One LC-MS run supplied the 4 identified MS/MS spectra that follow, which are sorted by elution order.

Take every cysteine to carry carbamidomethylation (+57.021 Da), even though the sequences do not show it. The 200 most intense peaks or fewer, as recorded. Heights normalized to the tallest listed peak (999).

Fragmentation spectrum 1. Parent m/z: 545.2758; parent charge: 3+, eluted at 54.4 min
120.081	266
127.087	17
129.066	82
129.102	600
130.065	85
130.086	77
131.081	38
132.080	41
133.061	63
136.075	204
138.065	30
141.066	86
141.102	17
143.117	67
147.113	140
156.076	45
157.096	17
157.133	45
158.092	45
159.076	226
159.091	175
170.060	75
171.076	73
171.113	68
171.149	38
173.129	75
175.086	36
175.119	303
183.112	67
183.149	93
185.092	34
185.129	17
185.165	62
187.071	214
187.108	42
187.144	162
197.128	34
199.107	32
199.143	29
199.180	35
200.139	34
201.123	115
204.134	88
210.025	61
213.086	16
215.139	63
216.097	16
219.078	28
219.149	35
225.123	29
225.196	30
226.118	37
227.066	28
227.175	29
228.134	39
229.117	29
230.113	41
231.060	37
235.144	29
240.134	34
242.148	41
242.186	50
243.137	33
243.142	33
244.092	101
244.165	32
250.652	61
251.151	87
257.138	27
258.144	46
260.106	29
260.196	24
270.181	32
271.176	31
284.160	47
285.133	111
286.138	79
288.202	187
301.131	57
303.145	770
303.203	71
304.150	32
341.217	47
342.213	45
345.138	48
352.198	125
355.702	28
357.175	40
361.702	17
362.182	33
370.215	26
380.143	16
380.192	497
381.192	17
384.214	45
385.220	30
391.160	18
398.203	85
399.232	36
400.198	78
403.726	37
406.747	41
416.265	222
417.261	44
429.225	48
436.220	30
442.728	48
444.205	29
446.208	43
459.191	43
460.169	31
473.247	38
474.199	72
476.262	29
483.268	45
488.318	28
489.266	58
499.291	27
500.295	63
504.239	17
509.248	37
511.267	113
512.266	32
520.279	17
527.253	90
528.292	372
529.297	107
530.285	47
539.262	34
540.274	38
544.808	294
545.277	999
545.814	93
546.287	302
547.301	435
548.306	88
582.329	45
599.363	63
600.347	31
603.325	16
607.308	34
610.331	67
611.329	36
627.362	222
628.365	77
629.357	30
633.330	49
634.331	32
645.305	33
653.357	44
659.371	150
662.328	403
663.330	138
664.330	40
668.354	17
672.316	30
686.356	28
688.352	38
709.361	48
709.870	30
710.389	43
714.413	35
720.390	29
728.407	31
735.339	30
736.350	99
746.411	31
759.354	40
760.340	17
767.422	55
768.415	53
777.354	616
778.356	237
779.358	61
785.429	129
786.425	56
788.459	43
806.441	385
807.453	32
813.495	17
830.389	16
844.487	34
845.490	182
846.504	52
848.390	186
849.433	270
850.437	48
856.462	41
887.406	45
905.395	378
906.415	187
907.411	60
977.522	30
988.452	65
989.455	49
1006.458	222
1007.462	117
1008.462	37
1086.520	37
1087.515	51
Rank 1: KNWVVTGADDMQIR picked at isotope +1
Confidence: very likely, 90%
Peak assignments:
ion	m/z
y1	175.119
y2	288.202
y3	416.265
y4	547.301
y5	662.328
y6	777.354
y7	848.390
y9	1006.458
b2	243.142
b3	429.225
b4	528.292
b5	627.362
b6	728.407
b7	785.429
b8	856.462
b10	1086.520
y1-NH3	158.092
y2-NH3	271.176
y3-NH3	399.232
y5-NH3	645.305
y7-H2O	830.389
y8-H2O	887.406
y8-H2O^2	444.205
y9-H2O	988.452
y10-H2O	1087.515
b2-NH3	226.118
b4-NH3	511.267
b5-NH3	610.331
b6-H2O^2	355.702
b7-H2O	767.422
b7-H2O^2	384.214
a4	500.295
a5	599.363
parent-NH3^3	539.262
int(TGA)	230.113
int(VTG-H2O)	240.134
int(GAD)	244.092
int(VTG)	258.144
int(TGAD)	345.138
int(WVV)	385.220
int(NWV)	400.198
immonium W	159.091
b4-NH3 isotope	512.266
b4 isotope	529.297
y4 isotope	548.306
b5-NH3 isotope	611.329
b5 isotope	628.365
y5 isotope	663.330
y5 2nd isotope	664.330
y6 isotope	778.356
y6 2nd isotope	779.358
b7 isotope	786.425
y9-H2O isotope	989.455
y9 isotope	1007.462
y9 2nd isotope	1008.462

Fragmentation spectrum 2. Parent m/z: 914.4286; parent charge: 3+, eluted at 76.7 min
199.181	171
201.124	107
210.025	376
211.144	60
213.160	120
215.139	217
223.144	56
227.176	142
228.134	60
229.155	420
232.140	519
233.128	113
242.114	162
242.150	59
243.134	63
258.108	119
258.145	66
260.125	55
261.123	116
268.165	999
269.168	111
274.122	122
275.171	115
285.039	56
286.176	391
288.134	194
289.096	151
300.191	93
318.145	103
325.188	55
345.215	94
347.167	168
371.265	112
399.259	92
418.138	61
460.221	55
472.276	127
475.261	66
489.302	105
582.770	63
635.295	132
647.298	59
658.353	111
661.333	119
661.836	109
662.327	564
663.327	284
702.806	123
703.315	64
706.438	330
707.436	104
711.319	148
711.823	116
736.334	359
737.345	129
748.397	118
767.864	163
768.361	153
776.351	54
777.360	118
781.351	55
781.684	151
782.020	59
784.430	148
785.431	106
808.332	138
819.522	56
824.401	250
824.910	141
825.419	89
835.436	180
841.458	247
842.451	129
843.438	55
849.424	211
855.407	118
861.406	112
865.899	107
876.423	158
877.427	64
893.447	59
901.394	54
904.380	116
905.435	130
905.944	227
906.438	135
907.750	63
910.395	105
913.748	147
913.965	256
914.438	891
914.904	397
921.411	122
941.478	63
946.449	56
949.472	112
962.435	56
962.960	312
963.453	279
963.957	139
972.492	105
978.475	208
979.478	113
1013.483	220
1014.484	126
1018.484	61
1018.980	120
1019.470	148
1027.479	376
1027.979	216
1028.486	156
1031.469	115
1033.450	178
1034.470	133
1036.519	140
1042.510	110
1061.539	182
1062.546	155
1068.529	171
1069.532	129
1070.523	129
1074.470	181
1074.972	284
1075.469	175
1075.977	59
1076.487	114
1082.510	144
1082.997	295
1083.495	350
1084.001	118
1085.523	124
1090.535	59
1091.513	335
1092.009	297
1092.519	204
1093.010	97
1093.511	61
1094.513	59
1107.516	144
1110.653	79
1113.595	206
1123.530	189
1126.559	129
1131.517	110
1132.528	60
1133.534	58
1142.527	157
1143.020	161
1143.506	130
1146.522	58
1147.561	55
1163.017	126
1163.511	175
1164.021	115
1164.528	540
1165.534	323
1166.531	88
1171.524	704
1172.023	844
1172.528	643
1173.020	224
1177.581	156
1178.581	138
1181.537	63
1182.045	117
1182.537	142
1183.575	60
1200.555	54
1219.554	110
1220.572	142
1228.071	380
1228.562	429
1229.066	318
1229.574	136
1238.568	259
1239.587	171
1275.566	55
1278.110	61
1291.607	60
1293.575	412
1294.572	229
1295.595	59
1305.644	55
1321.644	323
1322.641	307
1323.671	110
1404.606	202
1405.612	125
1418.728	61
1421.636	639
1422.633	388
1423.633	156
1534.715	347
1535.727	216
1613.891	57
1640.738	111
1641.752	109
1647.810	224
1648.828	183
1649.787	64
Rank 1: VSVLCQENYLIQEGEEITCKDGR picked at isotope +1
Confidence: very likely, 90%
Peak assignments:
ion	m/z
y2	232.140
y3	347.167
y4	475.261
y5	635.295
y5^2	318.145
y6	736.334
y7	849.424
y8	978.475
y9	1107.516
y10	1164.528
y10^2	582.770
y11	1293.575
y11^2	647.298
y12	1421.636
y12^2	711.319
y13	1534.715
y13^2	767.864
y14	1647.810
y14^2	824.401
y15^2	905.944
y16^2	962.960
y17^2	1027.479
y18^2	1091.513
y19^2	1171.524
y20^2	1228.071
b3	286.176
b4	399.259
y10-H2O	1146.522
y11-H2O	1275.566
y12-NH3	1404.606
y12-NH3^2	702.806
y17-H2O^2	1018.484
y17-NH3^2	1018.980
y18-H2O^2	1082.510
y18-NH3^2	1082.997
y19-NH3^2	1163.017
y20-NH3^2	1219.554
b3-H2O	268.165
b9-NH3	1076.487
a4	371.265
int(LI-CO)	199.181
int(VL)	213.160
int(IT)	215.139
int(LI)	227.176
int(IQ)	242.150
int(EI)	243.134
int(QE)	258.108
int(LC)	274.122
int(CQ)	289.096
int(SVL)	300.191
int(CQE)	418.138
int(SVLC)	460.221
b3-H2O isotope	269.168
y12^2 isotope	711.823
y13^2 isotope	768.361
y14^2 isotope	824.910
y15^2 isotope	906.438
y16^2 isotope	963.453
y16^2 2nd isotope	963.957
y8 isotope	979.478
y17^2 isotope	1027.979
y17^2 2nd isotope	1028.486
y18-NH3^2 isotope	1083.495
y18-NH3^2 2nd isotope	1084.001
y18^2 isotope	1092.009
y18^2 2nd isotope	1092.519
y19-NH3^2 isotope	1163.511
y19-NH3^2 2nd isotope	1164.021
y10 isotope	1165.534
y10 2nd isotope	1166.531
y19^2 isotope	1172.023
y19^2 2nd isotope	1172.528
y19^2 3rd isotope	1173.020
y20^2 isotope	1228.562
y20^2 2nd isotope	1229.066
y20^2 3rd isotope	1229.574
y11 isotope	1294.572
y12-NH3 isotope	1405.612
y12 isotope	1422.633
y12 2nd isotope	1423.633
y13 isotope	1535.727

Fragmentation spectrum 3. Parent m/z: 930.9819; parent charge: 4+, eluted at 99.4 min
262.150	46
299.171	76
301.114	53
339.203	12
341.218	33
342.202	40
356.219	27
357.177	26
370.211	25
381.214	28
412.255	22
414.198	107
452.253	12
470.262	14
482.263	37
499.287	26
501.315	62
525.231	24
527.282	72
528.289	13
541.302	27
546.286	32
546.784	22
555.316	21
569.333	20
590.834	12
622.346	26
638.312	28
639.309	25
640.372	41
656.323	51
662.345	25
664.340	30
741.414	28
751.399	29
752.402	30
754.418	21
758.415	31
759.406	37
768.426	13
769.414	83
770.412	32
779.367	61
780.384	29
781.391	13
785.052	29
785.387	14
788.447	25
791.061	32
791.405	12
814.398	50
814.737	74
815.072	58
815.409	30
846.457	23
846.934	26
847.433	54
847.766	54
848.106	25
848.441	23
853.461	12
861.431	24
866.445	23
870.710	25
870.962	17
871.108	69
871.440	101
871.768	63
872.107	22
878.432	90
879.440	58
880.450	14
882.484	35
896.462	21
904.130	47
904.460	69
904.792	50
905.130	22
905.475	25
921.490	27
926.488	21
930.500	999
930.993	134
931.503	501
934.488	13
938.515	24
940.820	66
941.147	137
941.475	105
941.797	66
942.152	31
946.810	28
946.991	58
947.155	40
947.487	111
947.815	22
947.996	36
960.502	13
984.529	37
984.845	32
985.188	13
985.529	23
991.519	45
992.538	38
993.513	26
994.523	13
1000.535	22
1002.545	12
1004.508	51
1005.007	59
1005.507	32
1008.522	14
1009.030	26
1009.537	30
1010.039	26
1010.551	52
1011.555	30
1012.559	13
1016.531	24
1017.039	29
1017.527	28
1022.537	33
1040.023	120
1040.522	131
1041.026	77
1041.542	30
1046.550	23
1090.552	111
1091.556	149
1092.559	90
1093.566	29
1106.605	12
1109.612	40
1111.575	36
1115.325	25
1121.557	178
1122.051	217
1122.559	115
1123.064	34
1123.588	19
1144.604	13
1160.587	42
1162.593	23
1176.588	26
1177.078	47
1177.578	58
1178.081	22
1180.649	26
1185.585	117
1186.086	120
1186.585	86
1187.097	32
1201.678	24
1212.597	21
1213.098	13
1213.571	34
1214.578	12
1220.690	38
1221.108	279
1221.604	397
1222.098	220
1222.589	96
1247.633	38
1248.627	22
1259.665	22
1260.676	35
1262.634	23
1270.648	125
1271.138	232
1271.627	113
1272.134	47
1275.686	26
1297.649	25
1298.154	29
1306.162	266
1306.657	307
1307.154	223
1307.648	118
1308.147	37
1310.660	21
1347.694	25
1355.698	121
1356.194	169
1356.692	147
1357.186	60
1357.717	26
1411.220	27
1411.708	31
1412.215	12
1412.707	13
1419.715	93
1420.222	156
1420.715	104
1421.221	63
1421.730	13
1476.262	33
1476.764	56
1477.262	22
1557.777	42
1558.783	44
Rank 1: LEIGQDLIQVAVAQYADTVRPEFYFNTHPTKR picked at isotope +1
Confidence: very likely, 90%
Peak assignments:
ion	m/z
y4	501.315
y6^2	370.211
y7	853.461
y8	1000.535
y10	1310.660
y13^2	846.934
y14^2	896.462
y15^2	946.991
y16^2	1004.508
y17^2	1040.023
y18^2	1121.557
y19^2	1185.585
y20^2	1221.108
y20^3	814.398
y21^2	1270.648
y21^3	847.433
y22^2	1306.162
y22^3	871.108
y23^2	1355.698
y23^3	904.130
y24^2	1419.715
y24^3	946.810
y25^2	1476.262
y25^3	984.529
b3	356.219
b5	541.302
b6	656.323
b7	769.414
b8	882.484
b9	1010.551
b10	1109.612
b11	1180.649
y19-H2O^2	1176.588
y19-NH3^2	1177.078
y20-NH3^2	1212.597
y22-NH3^2	1297.649
y24-NH3^2	1411.220
b6-H2O	638.312
b7-H2O	751.399
b9-H2O	992.538
b9-NH3	993.513
a7	741.414
parent-NH3^4	926.488
int(IGQ)	299.171
int(GQD)	301.114
int(IQV)	341.218
int(DLI)	342.202
int(QDL)	357.177
int(IQVA)	412.255
int(IGQD)	414.198
int(QDLI)	470.262
b7-H2O isotope	752.402
b7 isotope	770.412
y20^3 isotope	814.737
y20^3 2nd isotope	815.072
y20^3 3rd isotope	815.409
y21^3 isotope	847.766
y21^3 2nd isotope	848.106
y21^3 3rd isotope	848.441
y22^3 isotope	871.440
y22^3 2nd isotope	871.768
y22^3 3rd isotope	872.107
y23^3 isotope	904.460
y23^3 2nd isotope	904.792
y23^3 3rd isotope	905.130
y15^2 isotope	947.487
y15^2 2nd isotope	947.996
b9-NH3 isotope	994.523
y16^2 isotope	1005.007
y16^2 2nd isotope	1005.507
b9 isotope	1011.555
b9 2nd isotope	1012.559
y17^2 isotope	1040.522
y17^2 2nd isotope	1041.026
y18^2 isotope	1122.051
y18^2 2nd isotope	1122.559
y18^2 3rd isotope	1123.064
y19-NH3^2 isotope	1177.578
y19-NH3^2 2nd isotope	1178.081
y19^2 isotope	1186.086
y19^2 2nd isotope	1186.585
y19^2 3rd isotope	1187.097
y20-NH3^2 isotope	1213.098
y20^2 isotope	1221.604
y20^2 2nd isotope	1222.098
y20^2 3rd isotope	1222.589
y22-NH3^2 isotope	1298.154
y22^2 isotope	1306.657
y22^2 2nd isotope	1307.154
y22^2 3rd isotope	1307.648
y23^2 isotope	1356.194
y23^2 2nd isotope	1356.692
y23^2 3rd isotope	1357.186
y24^2 isotope	1420.222
y24^2 2nd isotope	1420.715
y24^2 3rd isotope	1421.221
y25^2 isotope	1476.764
y25^2 2nd isotope	1477.262

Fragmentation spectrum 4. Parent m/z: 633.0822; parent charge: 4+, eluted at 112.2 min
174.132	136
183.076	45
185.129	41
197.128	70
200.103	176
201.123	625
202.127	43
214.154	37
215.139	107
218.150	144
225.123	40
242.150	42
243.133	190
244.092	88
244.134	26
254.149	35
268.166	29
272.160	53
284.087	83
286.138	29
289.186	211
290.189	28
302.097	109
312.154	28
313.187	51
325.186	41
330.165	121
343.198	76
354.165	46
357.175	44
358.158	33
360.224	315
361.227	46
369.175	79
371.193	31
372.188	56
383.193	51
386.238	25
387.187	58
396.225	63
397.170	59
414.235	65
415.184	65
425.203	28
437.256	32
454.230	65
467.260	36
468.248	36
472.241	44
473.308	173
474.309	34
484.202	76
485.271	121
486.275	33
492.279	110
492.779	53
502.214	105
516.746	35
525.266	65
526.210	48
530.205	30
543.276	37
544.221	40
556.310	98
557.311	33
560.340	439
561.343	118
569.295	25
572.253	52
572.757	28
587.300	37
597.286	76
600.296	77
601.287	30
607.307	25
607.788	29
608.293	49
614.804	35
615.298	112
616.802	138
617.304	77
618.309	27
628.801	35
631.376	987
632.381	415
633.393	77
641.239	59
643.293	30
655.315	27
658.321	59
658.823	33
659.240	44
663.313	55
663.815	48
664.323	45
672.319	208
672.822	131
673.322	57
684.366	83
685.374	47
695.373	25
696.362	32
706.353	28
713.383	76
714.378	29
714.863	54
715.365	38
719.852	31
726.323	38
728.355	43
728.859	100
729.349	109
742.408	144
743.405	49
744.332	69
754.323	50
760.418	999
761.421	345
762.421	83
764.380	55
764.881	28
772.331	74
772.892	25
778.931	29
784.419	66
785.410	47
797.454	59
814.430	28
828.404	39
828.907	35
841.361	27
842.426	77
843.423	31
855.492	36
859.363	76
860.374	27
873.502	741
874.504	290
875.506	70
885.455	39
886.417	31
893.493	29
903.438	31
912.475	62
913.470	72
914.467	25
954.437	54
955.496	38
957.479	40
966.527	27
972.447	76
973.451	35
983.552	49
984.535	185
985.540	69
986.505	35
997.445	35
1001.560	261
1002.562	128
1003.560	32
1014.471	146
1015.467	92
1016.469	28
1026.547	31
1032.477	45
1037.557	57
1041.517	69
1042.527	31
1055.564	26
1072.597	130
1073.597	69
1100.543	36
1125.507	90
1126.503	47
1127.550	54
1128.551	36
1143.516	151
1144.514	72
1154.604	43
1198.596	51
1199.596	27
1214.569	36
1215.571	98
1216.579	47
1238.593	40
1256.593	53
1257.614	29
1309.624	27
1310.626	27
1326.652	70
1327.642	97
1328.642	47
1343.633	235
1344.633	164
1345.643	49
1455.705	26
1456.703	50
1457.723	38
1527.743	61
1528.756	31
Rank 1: SLEGDLEDLKDQIAQLEASLAAAK picked at isotope +1
Confidence: very likely, 90%
Peak assignments:
ion	m/z
y2	218.150
y3	289.186
y4	360.224
y5	473.308
y6	560.340
y7	631.376
y8	760.418
y9	873.502
y9^2	437.256
y10	1001.560
y11	1072.597
y15^2	778.931
y23^3	814.430
b2	201.123
b3	330.165
b4	387.187
b5	502.214
b6	615.298
b8	859.363
b9	972.447
b10	1100.543
b11	1215.571
b11^2	608.293
b12	1343.633
b12^2	672.319
b13	1456.703
b13^2	728.859
b14	1527.743
b14^2	764.380
b15^2	828.404
y3-NH3	272.160
y4-NH3	343.198
y8-H2O	742.408
y9-H2O	855.492
y10-H2O	983.552
y10-NH3	984.535
y10-H2O^2	492.279
y11-NH3	1055.564
b3-H2O	312.154
b4-H2O	369.175
b5-H2O	484.202
b6-H2O	597.286
b7-H2O	726.323
b8-H2O	841.361
b9-H2O	954.437
b12-H2O^2	663.313
b13-H2O^2	719.852
a6	587.300
int(IA)	185.129
int(AQ)	200.103
int(QI-CO)	214.154
int(LE-CO)	215.139
int(LE-H2O)	225.123
int(QI)	242.150
int(LE)	243.133
int(DQ)	244.092
int(EGD-H2O)	284.087
int(GDL)	286.138
int(EGD)	302.097
int(QIA)	313.187
int(DQI)	357.175
int(DLE)	358.158
int(QLE)	371.193
int(KDQ)	372.188
int(LEGD)	415.184
int(DLKD)	472.241
int(LKDQ)	485.271
b2 isotope	202.127
int(LE) isotope	244.134
y3 isotope	290.189
y4 isotope	361.227
y5 isotope	474.309
int(LKDQ) isotope	486.275
y10-H2O^2 isotope	492.779
y6 isotope	561.343
y7 isotope	632.381
b12-H2O^2 isotope	663.815
b12-H2O^2 2nd isotope	664.323
b12^2 isotope	672.822
b12^2 2nd isotope	673.322
y8-H2O isotope	743.405
y8 isotope	761.421
y8 2nd isotope	762.421
b14^2 isotope	764.881
b15^2 isotope	828.907
b8 isotope	860.374
y9 isotope	874.504
y9 2nd isotope	875.506
b9 isotope	973.451
y10-NH3 isotope	985.540
y10 isotope	1002.562
y10 2nd isotope	1003.560
y11 isotope	1073.597
b11 isotope	1216.579
b12 isotope	1344.633
b12 2nd isotope	1345.643
b14 isotope	1528.756

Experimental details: Derived from Homo sapiens. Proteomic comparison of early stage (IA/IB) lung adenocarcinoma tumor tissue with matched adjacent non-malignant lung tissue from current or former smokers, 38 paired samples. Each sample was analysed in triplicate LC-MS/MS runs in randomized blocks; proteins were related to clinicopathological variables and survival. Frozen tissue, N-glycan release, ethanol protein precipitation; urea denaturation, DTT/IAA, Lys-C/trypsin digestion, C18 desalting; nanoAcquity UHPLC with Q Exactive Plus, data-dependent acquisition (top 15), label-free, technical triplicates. Recorded for this sample: material: lung tissue; clinical group: lung adenocarcinoma tumor; method: nanoLC-MS/MS, Q Exactive Plus, data-dependent, label-free. The digest was prepared with trypsin. Fragmentation type: HCD.